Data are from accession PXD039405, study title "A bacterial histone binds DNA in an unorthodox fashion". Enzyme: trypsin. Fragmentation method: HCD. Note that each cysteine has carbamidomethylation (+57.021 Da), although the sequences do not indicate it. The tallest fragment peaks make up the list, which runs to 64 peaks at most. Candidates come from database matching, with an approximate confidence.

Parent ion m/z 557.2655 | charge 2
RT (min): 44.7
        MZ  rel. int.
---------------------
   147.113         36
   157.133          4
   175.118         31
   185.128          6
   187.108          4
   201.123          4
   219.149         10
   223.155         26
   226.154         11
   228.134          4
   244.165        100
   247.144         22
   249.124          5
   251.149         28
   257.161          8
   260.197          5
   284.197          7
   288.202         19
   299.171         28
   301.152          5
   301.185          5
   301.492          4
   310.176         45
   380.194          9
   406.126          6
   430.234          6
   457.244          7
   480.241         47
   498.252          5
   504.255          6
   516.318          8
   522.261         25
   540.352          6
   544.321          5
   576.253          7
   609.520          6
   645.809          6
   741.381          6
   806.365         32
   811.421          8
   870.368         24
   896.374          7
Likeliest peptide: HLEM[Oxidation]DIDPK
ID confidence: 95%
Error: -0.7 ppm; Share of listed intensity explained: 41%; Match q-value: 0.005; Observed mass: 1112.516 Da; Stretches of unproven order: H1-L2, M4-D7
Matched peaks:
* 147.113 = y1
* 223.155 = a2
* 226.154 = y2-18
* 244.165 = y2
* 251.149 = b2
* 380.194 = b3
* 806.365 = b7-64
* 870.368 = b7